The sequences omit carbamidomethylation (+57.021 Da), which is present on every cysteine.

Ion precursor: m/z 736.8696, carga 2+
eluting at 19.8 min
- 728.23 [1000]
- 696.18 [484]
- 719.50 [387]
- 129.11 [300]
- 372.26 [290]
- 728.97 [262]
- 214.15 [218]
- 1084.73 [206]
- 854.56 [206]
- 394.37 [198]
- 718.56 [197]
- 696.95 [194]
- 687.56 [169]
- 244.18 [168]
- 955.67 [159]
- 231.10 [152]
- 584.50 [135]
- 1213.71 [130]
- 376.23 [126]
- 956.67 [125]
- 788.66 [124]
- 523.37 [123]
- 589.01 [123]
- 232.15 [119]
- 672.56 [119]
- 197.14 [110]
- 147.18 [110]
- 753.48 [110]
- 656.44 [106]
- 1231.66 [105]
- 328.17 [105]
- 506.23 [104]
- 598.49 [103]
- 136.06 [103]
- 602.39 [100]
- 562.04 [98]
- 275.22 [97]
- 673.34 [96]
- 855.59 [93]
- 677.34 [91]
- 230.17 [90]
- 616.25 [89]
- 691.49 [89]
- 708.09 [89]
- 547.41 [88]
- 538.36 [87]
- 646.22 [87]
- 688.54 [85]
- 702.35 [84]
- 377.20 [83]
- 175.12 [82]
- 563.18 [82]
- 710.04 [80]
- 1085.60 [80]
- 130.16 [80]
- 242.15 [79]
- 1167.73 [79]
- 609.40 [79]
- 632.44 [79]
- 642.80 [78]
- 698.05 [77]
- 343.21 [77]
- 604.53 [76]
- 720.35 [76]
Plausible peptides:
  QLM[+15.9949]ETTTEFTKK	high
Order not fixed by the main ion series: Q1-L2, T7-E8
Identified fragments: 129.11: y1-H2O, 147.18: y1, 214.15: a2, 242.15: b2, 275.22: y2, 372.26: b3-NH3, 376.23: y3, 523.37: y4, 602.39: b5-NH3, 702.35: b6-H2O, 728.23: precursor-H2O^2+, 753.48: y6, 854.56: y7, 855.59: y7 M+1, 955.67: y8, 1084.73: y9, 1085.60: y9 M+1, 1213.71: y10-H2O, 1231.66: y10

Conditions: For digestion, trypsin was used. The mass spectrometer used for acquisition was Orbitrap Eclipse. The fragment scans are low resolution (about ±0.5 m/z).